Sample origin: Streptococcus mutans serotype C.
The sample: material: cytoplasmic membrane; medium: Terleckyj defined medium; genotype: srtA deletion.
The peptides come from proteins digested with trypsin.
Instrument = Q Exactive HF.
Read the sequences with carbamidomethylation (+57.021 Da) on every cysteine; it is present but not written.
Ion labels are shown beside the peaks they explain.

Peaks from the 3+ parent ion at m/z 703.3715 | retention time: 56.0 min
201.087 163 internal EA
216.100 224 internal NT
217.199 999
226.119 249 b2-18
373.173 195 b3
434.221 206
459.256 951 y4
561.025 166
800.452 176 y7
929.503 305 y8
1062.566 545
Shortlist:
1. DKEALEAFFKENVKPNTK: 0.60
2. anything else: 0.40
Neutral mass: 2107.093 Da